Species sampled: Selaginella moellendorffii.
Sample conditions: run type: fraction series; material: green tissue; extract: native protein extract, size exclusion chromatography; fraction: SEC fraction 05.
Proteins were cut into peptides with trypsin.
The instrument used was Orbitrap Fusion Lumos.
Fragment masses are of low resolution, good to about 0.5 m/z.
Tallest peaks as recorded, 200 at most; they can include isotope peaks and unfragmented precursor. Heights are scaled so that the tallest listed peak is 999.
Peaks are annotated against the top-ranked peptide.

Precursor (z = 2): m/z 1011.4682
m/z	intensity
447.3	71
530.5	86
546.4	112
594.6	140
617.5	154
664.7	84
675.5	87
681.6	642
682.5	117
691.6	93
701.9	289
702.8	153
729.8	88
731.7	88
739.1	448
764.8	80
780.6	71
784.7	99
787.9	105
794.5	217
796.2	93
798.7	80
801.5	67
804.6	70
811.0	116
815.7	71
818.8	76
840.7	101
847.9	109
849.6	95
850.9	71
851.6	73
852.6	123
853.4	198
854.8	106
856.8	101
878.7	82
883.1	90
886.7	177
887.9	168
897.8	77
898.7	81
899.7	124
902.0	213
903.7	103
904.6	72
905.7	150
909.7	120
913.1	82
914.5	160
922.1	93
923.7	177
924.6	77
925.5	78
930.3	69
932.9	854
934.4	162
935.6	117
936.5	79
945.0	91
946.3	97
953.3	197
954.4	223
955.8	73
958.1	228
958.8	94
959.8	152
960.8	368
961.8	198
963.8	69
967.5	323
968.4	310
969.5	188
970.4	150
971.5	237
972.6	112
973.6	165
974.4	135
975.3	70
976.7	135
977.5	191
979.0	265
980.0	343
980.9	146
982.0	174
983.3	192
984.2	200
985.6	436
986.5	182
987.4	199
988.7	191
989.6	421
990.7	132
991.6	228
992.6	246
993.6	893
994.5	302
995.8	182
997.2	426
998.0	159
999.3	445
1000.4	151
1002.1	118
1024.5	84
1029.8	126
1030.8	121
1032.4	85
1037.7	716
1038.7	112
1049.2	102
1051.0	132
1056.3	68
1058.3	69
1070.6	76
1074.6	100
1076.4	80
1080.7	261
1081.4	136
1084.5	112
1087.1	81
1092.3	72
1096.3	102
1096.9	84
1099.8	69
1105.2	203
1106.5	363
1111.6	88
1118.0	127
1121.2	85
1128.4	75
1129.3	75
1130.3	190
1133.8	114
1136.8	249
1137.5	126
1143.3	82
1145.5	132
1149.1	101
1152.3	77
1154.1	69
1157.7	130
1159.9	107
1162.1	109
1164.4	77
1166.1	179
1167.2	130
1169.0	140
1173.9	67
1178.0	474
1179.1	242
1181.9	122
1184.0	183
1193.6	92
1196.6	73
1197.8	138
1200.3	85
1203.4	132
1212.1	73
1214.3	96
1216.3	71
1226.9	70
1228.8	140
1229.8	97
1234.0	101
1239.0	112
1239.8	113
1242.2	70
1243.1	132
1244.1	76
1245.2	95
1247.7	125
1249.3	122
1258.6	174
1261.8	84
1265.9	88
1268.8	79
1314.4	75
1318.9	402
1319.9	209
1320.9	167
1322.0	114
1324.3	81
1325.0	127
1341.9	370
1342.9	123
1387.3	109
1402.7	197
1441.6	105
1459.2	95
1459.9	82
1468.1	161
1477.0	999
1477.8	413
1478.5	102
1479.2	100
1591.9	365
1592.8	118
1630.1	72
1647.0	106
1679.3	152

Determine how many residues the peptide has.
It contains 17 residues.

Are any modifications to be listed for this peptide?
Modified: yes (dioxidation on W2 and oxidation on M13).

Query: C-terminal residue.
R = arginine.

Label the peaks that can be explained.
594.6 -> y_5, 681.6 -> y_6 +S, 923.7 -> y_8 +EI, 1037.7 -> y_9 +N, 1136.8 -> y_10 +V, 1265.9 -> y_11 +E, 1477.0 -> y_13 +PN, 739.1 -> y_13++, 1591.9 -> y_14 +D, 546.4 -> b_4, 886.7 -> b_7 +PNE, 985.6 -> b_8 +V, 1099.8 -> b_9 +N, 1228.8 -> b_10 +E, 1341.9 -> b_11 +I, 1647.0 -> b_14 +SM(+15.99)A, 682.5 -> y_6 13C, 924.6 -> y_8 13C, 986.5 -> b_8 13C, 1038.7 -> y_9 13C, 1229.8 -> b_10 13C, 1342.9 -> b_11 13C, 1477.8 -> y_13 13C, 1592.8 -> y_14 13C

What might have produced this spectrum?
VW(+31.99)LDPNEVNEISM(+15.99)ANSR [strong, 90%]